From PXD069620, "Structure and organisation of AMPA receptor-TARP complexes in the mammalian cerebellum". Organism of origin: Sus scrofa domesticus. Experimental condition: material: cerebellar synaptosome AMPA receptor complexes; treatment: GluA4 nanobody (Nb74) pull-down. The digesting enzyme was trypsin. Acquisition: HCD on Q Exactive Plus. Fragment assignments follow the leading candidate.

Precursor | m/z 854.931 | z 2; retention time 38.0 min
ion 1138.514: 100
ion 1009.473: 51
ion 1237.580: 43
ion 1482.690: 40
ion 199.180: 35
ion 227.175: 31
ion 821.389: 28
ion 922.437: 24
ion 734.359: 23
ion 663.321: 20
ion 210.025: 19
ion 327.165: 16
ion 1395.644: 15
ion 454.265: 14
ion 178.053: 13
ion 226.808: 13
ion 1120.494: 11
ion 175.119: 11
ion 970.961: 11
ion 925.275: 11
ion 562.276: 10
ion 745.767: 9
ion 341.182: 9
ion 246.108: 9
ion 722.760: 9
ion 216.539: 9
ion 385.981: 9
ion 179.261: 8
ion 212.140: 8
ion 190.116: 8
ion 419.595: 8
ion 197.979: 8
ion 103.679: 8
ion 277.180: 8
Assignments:
- 175.119: y1+ +R
- 562.276: y4+ +C[+57.0215]QV
- 663.321: y5+ +T
- 734.359: y6+ +A
- 821.389: y7+ +S
- 922.437: y8+ +T
- 1009.473: y9+ +S
- 1138.514: y10+ +E
- 1237.580: y11+ +V
- 1395.644: y13+ +GT
- 1482.690: y14+ +S
- 227.175: b2+ +IL
- 1120.494: y10-H2O+
- 454.265: b5-H2O+
- 199.180: a2+
- 246.108: int(SGT)
ID: ILSGTVESTSATC[+57.0215]QVR
Confidence in the match: 99%
Alternative assignments: none in contention
PTMs: carbamidomethylation on C13
Chemical formula: C69H121N21O27S
Explained intensity: 72%
Bonds covered: 11 of 15
Source protein: Potassium inwardly rectifying channel subfamily J member 10 (KCNJ10, A0A8D0QMI0)
Residues: 282-297
Peptide ends: one end was not made by the enzyme
Residues whose order the peaks leave open: G4-T5, C13-V15